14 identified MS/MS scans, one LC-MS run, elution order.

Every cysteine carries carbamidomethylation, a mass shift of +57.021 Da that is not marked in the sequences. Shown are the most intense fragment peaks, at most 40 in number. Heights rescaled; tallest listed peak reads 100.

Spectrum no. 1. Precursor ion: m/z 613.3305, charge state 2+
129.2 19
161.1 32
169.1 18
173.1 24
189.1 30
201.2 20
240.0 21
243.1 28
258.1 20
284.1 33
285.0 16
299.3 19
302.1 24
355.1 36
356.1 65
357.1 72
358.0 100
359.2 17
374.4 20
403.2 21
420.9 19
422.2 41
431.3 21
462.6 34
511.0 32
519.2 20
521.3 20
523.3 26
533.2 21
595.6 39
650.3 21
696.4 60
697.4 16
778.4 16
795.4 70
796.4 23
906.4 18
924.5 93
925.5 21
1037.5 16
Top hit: TSIEVANHVQK
Certainty: firm, 99%
Next best: nothing close
Chemical formula: C52H88N16O18
Error: +0.2 ppm
Matched intensity: 45%
Backbone bonds with an ion: 4 of 10
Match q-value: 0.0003
Measured neutral mass: 1224.646 Da
Assigned peaks:
- 924.5: y(8)
- 795.4: y(7)
- 696.4: y(6)
- 462.6: y(8)^2
- 284.1: b(3)-18
- 161.1: a(2)
- 189.1: b(2)
- 302.1: b(3)
- 796.4: y(7) isotope
- 925.5: y(8) isotope
- 403.2: a(4)
- 431.3: b(4)
- 258.1: y(2)-17
- 519.2: y(9)^2
- 906.4: y(8)-18
- 1037.5: y(9)
- 778.4: y(7)-17
- 697.4: y(6) isotope

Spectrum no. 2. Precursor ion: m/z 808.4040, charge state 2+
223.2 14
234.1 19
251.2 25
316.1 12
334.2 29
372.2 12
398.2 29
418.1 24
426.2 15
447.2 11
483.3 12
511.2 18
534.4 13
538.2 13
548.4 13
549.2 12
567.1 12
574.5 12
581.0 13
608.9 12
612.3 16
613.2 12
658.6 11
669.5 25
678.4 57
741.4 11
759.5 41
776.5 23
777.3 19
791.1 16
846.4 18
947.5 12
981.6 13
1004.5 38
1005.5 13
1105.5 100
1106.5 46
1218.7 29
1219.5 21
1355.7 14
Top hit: LM(+15.99)HLTGTSPEDALSK
Certainty: firm, 99%
Next best: nothing close
Chemical formula: C68H114N18O25S
Error: +0.7 ppm
Matched intensity: 63%
Backbone bonds with an ion: 9 of 14
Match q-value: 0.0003
Measured neutral mass: 1614.793 Da
Assigned peaks:
- 1105.5: y(11)
- 678.4: y(13)^2
- 1106.5: y(11) isotope
- 759.5: y(7)
- 1004.5: y(10)
- 1218.7: y(12)
- 398.2: b(3)
- 669.5: y(13)-18^2 or b(6)
- 418.1: y(4)
- 1219.5: y(12) isotope
- 234.1: y(2)
- 846.4: y(8)
- 511.2: b(4)
- 612.3: b(5)
- 1355.7: y(13)
- 1005.5: y(10) isotope
- 483.3: a(4)
- 947.5: y(9)
- 741.4: y(7)-18

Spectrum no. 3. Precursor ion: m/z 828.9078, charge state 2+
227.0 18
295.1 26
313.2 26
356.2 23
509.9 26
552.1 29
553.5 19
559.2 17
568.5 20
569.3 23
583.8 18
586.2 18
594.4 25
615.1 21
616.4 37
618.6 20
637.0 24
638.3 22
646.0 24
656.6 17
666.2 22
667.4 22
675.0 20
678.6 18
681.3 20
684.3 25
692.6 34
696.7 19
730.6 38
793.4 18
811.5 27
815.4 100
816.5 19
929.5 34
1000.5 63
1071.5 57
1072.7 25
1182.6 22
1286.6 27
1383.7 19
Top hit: SGEPSQAANPEELTVK
Certainty: good, 90%
Next best: nothing close
Chemical formula: C69H113N19O28
Error: +0.5 ppm
Matched intensity: 41%
Backbone bonds with an ion: 6 of 15
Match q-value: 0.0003
Measured neutral mass: 1655.801 Da
Assigned peaks:
- 815.4: y(7)
- 1000.5: y(9)
- 1071.5: y(10)
- 929.5: y(8)
- 692.6: y(13)^2
- 1286.6: y(12)
- 1072.7: y(10) isotope
- 569.3: b(6)-17
- 1182.6: y(11)-17
- 816.5: y(7) isotope
- 1383.7: y(13)
- 586.2: b(6)

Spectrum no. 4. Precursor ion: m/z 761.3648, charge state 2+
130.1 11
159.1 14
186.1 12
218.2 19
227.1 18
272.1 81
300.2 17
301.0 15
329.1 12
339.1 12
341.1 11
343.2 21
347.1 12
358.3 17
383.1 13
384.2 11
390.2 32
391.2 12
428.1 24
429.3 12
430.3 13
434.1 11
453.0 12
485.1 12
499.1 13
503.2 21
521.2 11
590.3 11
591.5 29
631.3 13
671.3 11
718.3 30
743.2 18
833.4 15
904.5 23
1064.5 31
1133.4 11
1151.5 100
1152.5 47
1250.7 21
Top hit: TGLVSCADSQIGDAK
Certainty: firm, 99%
Next best: nothing close
Chemical formula: C61H104N18O25S
Error: +0.6 ppm
Matched intensity: 65%
Backbone bonds with an ion: 11 of 14
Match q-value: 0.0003
Measured neutral mass: 1520.715 Da
Assigned peaks:
- 1151.5: y(11)
- 272.1: b(3)
- 1152.5: y(11) isotope
- 390.2: y(4)
- 1064.5: y(10)
- 718.3: y(7)
- 904.5: y(9)
- 503.2: y(5)
- 1250.7: y(12)
- 343.2: a(4)
- 218.2: y(2)
- 833.4: y(8)
- 159.1: b(2)
- 430.3: a(5)
- 631.3: y(6)
- 453.0: y(9)^2
- 1133.4: y(11)-18
- 671.3: b(7)-18
- 130.1: y(1)-17
- 590.3: a(6)

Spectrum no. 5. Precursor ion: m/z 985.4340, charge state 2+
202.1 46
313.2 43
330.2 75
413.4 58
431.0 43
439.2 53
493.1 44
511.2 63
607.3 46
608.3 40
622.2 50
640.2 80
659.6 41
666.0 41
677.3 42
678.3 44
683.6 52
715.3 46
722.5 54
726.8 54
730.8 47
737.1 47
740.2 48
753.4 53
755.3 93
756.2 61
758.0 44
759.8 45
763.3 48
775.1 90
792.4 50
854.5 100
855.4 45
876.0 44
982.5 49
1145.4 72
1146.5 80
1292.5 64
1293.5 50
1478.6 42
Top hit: SNQYGQFYQVDESNYK
Certainty: firm, 99%
Next best: nothing close
Chemical formula: C87H120N22O31
Error: +2.3 ppm
Matched intensity: 38%
Backbone bonds with an ion: 10 of 15
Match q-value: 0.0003
Measured neutral mass: 1968.853 Da
Assigned peaks:
- 854.5: y(7)
- 755.3: y(6)
- 640.2: y(5)
- 330.2: b(3)
- 1145.4: y(9)
- 1292.5: y(10)
- 511.2: y(4)
- 1293.5: y(10) isotope
- 982.5: y(8)
- 202.1: b(2)
- 855.4: y(7) isotope
- 678.3: b(6)
- 493.1: b(4)

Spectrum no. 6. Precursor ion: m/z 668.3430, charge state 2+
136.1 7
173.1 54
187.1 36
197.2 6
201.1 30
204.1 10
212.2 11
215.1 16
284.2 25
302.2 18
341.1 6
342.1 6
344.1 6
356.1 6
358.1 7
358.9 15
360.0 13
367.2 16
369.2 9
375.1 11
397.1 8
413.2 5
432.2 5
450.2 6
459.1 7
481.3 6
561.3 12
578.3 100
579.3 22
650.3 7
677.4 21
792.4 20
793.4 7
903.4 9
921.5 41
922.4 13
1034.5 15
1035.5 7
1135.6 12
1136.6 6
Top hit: SLTLEDVPNYGK
Certainty: firm, 99%
Next best: nothing close
Chemical formula: C59H94N14O21
Error: -0.3 ppm
Matched intensity: 78%
Backbone bonds with an ion: 9 of 11
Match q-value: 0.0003
Measured neutral mass: 1334.671 Da
Assigned peaks:
- 578.3: y(5)
- 173.1: a(2)
- 921.5: y(8)
- 187.1: y(2)-17
- 201.1: b(2)
- 284.2: b(3)-18
- 579.3: y(5) isotope
- 677.4: y(6)
- 792.4: y(7)
- 302.2: b(3)
- 367.2: y(3)
- 1034.5: y(9)
- 922.4: y(8) isotope
- 1135.6: y(10)
- 561.3: y(5)-17
- 204.1: y(2)
- 903.4: y(8)-18
- 397.1: b(4)-18 or y(7)^2
- 793.4: y(7) isotope
- 1035.5: y(9) isotope
- 136.1: immonium Y
- 481.3: y(4)
- 1136.6: y(10) isotope

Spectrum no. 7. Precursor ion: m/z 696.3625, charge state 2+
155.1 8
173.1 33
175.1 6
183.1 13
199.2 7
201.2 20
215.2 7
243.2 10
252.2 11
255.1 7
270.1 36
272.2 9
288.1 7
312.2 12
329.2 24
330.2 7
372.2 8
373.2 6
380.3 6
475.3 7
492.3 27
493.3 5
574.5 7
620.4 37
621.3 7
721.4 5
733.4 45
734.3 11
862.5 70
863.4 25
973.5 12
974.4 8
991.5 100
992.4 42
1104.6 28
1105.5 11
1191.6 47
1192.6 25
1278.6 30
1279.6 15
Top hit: LSSLEELQYGPR
Certainty: firm, 99%
Next best: nothing close
Chemical formula: C61H98N16O21
Error: +0.9 ppm
Matched intensity: 89%
Backbone bonds with an ion: 11 of 11
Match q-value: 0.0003
Measured neutral mass: 1390.710 Da
Assigned peaks:
- 991.5: y(8)
- 862.5: y(7)
- 1191.6: y(10)
- 733.4: y(6)
- 992.4: y(8) isotope
- 620.4: y(5)
- 270.1: b(3)-18
- 173.1: a(2)
- 1278.6: y(11)
- 1104.6: y(9)
- 492.3: y(4)
- 1192.6: y(10) isotope
- 863.4: y(7) isotope
- 329.2: y(3)
- 201.2: b(2)
- 1279.6: y(11) isotope
- 183.1: b(2)-18
- 973.5: y(8)-18
- 312.2: y(3)-17
- 734.3: y(6) isotope
- 1105.5: y(9) isotope
- 272.2: y(2)
- 255.1: y(2)-17
- 288.1: b(3)
- 475.3: y(4)-17
- 621.3: y(5) isotope
- 175.1: y(1)
- 493.3: y(4) isotope

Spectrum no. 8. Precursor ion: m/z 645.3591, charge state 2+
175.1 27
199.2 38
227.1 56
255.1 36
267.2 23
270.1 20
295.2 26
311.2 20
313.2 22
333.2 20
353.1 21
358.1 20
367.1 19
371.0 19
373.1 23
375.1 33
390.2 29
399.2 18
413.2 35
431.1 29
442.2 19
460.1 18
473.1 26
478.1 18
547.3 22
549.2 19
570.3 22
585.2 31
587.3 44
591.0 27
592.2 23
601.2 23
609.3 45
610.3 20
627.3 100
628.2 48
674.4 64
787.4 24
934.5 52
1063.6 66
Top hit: ILEFLSPDLSR
Certainty: firm, 99%
Next best: nothing close
Chemical formula: C59H96N14O18
Error: +0.7 ppm
Matched intensity: 36%
Backbone bonds with an ion: 7 of 10
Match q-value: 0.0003
Measured neutral mass: 1288.704 Da
Assigned peaks:
- 1063.6: y(9)
- 674.4: y(6)
- 227.1: b(2)
- 934.5: y(8)
- 587.3: y(5)
- 199.2: a(2)
- 375.1: y(3)
- 175.1: y(1)
- 787.4: y(7)
- 570.3: y(5)-17
- 358.1: y(3)-17

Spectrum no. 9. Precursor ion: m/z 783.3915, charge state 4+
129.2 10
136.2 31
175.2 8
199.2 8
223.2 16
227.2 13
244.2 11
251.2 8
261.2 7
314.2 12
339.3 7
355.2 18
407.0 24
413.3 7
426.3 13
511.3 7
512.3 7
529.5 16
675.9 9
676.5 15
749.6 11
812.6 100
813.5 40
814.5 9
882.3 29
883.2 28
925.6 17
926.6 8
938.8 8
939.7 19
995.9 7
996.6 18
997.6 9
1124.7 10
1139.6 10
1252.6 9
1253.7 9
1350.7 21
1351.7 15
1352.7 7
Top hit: YSMEMSAAAYKDWVFPEQALPADLLKR
Certainty: good, 90%
Next best: nothing close
Chemical formula: C143H216N34O41S2
Error: +2.1 ppm
Matched intensity: 60%
Backbone bonds with an ion: 10 of 26
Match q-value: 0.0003
Measured neutral mass: 3129.537 Da
Assigned peaks:
- 812.6: y(7)
- 813.5: y(7) isotope
- 136.2: immonium Y
- 407.0: y(7)^2
- 1350.7: y(12)
- 939.7: b(16)^2
- 996.6: y(9)
- 925.6: y(8)
- 529.5: y(4)
- 1351.7: y(12) isotope
- 749.6: y(13)^2
- 1124.7: y(10)
- 1253.7: y(11)
- 997.6: y(9) isotope
- 675.9: y(12)^2
- 251.2: b(2)
- 175.2: y(1)
- 926.6: y(8) isotope
- 512.3: y(4)-17

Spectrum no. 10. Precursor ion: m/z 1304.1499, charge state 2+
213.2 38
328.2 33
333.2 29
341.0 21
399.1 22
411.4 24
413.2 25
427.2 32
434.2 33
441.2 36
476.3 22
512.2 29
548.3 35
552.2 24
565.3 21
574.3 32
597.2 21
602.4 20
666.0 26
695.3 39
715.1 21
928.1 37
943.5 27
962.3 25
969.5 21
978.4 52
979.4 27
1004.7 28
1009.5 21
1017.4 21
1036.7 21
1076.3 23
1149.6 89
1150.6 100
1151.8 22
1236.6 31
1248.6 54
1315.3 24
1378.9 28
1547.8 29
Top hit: VILDVTSNM(+15.99)AGLEVGGGPWFNTWK
Certainty: good, 90%
Next best: nothing close
Chemical formula: C119H179N29O35S
Error: +0.5 ppm
Matched intensity: 42%
Backbone bonds with an ion: 10 of 23
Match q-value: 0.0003
Measured neutral mass: 2606.285 Da
Assigned peaks:
- 1149.6: y(10)
- 1248.6: y(11)
- 978.4: y(7)
- 695.3: y(5)
- 213.2: b(2)
- 441.2: b(4)
- 548.3: y(4)
- 434.2: y(3)
- 333.2: y(2)
- 512.2: a(5)
- 1547.8: y(14)
- 979.4: y(7) isotope
- 413.2: a(4)
- 1017.4: y(8)-18

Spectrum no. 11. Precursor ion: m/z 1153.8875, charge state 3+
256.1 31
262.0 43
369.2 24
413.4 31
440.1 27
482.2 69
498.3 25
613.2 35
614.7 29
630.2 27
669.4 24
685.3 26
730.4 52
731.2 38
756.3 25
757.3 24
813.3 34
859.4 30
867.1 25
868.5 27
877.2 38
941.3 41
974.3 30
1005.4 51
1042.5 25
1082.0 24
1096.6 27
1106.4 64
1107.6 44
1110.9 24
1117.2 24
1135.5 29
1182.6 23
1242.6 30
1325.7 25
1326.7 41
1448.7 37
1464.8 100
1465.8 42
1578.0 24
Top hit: AALIADEIAKEAEFFSFGTNDLTQM(+15.99)TFGYSR
Certainty: good, 90%
Next best: nothing close
Chemical formula: C155H231N37O51S
Error: +1.9 ppm
Matched intensity: 38%
Backbone bonds with an ion: 11 of 30
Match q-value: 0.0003
Measured neutral mass: 3458.641 Da
Assigned peaks:
- 482.2: y(4)
- 1106.4: y(9)
- 730.4: y(6)
- 1005.4: y(8)
- 1107.6: y(9) isotope
- 262.0: y(2)
- 877.2: y(7) or y(15)^2
- 1448.7: y(12)
- 256.1: b(3)
- 440.1: b(5)
- 868.5: b(9)
- 1325.7: b(13)
- 369.2: b(4)

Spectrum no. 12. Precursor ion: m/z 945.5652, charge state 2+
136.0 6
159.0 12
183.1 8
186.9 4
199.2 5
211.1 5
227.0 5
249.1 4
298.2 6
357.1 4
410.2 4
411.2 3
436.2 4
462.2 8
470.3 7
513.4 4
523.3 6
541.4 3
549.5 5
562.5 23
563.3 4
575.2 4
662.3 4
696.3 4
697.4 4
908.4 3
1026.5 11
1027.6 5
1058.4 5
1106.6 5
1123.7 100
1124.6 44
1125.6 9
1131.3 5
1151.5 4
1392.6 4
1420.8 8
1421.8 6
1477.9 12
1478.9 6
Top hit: LLWGPSLPPQLLISTVR
Certainty: firm, 99%
Next best: nothing close
Chemical formula: C90H148N22O22
Error: +1.1 ppm
Matched intensity: 72%
Backbone bonds with an ion: 8 of 16
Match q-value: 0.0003
Measured neutral mass: 1889.116 Da
Assigned peaks:
- 1123.7: y(10)
- 1124.6: y(10) isotope
- 562.5: y(10)^2
- 1477.9: y(14)
- 159.0: immonium W
- 1026.5: y(9)
- 1420.8: y(13)
- 462.2: y(4)
- 470.3: b(4)
- 1478.9: y(14) isotope
- 1421.8: y(13) isotope
- 1106.6: y(10)-17
- 1027.6: y(9) isotope
- 227.0: b(2)
- 199.2: a(2)
- 575.2: y(5)
- 357.1: y(3)-18
- 662.3: y(12)^2

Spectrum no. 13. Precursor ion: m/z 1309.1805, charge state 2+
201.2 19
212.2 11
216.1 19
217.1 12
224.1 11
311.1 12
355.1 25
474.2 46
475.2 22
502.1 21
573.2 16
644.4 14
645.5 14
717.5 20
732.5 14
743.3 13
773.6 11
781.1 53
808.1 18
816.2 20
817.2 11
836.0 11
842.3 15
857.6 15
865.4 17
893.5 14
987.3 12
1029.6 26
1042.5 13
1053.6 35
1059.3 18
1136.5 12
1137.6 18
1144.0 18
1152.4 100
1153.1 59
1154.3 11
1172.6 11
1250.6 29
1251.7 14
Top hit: TNVPPCFPFFGSVNPNVVAVLDVK
Certainty: good, 90%
Next best: nothing close
Chemical formula: C122H185N29O33S
Error: +2.1 ppm
Matched intensity: 35%
Backbone bonds with an ion: 9 of 23
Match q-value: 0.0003
Measured neutral mass: 2616.346 Da
Assigned peaks:
- 1152.4: y(21)^2
- 474.2: y(4)
- 1053.6: y(10)
- 816.2: b(7)
- 216.1: b(2)
- 573.2: y(5)
- 842.3: y(8)
- 644.4: y(6)
- 743.3: y(7)
- 1042.5: b(9)-18
- 817.2: b(7) isotope

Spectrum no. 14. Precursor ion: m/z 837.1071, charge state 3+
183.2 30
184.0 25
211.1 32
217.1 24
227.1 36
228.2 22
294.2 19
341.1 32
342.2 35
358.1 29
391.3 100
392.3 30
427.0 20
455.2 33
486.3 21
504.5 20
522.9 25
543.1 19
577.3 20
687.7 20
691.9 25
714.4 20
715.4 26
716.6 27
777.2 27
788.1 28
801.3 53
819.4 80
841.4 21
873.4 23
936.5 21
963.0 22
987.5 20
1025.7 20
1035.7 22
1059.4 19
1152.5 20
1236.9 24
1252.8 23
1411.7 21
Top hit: SAPIMLLFPEGTTTNGDFLLPFK
Certainty: good, 90%
Next best: nothing close
Chemical formula: C118H181N25O33S
Error: +0.8 ppm
Matched intensity: 21%
Backbone bonds with an ion: 5 of 22
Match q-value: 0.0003
Measured neutral mass: 2508.299 Da
Assigned peaks:
- 391.3: y(3)
- 392.3: y(3) isotope
- 873.4: b(8) or b(17)^2
- 1252.8: y(11)
- 936.5: y(8)
- 504.5: y(4)
- 294.2: y(2)

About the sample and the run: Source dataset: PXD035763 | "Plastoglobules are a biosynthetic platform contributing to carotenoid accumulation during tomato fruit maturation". The sample originates from Solanum lycopersicum. Plastoglobules were isolated from chloroplasts of mature green tomato fruit and chromoplasts of ripe red fruit. Their proteomes were compared to test whether chromoplast plastoglobules act as a carotenoid biosynthesis platform. Two independent biological replicates were analysed per plastid type. Sample conditions: strain: Micro-Tom; material: fruit plastoglobules. Enzymatic digestion was performed using trypsin. MS/MS acquired on Orbitrap Exploris 480. Fragments were measured at unit resolution, so match them within 0.5 m/z.